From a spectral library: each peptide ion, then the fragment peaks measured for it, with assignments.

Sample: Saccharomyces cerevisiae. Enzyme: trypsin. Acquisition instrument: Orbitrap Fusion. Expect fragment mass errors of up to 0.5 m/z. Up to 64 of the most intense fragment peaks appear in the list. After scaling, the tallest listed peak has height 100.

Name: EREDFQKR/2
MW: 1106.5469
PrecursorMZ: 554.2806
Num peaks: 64
175.27 4 y1
178.02 3
186.15 3
209.23 2
210.04 3
224.06 2
226.11 2
227.20 2
238.08 4
239.14 2
286.02 2
303.18 3 y2
315.09 2
323.23 2
338.13 3
344.20 2
360.33 3
377.54 5
378.36 5
386.32 3
414.32 5 y3-NH3
418.21 5
431.44 5 y3
440.29 12
442.47 6
472.67 11
501.53 100
519.75 29
536.02 30
537.07 32
542.83 23
544.61 30
545.42 87 parent-H2O++
578.38 26 y4
623.58 3
633.33 3
635.96 2
638.99 3
641.37 2
666.17 4
674.05 3
678.57 5
703.03 3
725.30 3
727.35 2
732.35 2
742.61 4
744.53 2
767.14 3
778.66 3
801.38 2
805.61 2
822.44 2 y6
823.42 2
847.44 2
875.39 3
915.51 4 b7-H2O
916.61 3
931.68 2
933.44 6 b7
934.39 4 b7 iso1
945.28 3
978.49 6 y7
979.33 3 y7 iso1
Confidence: 95%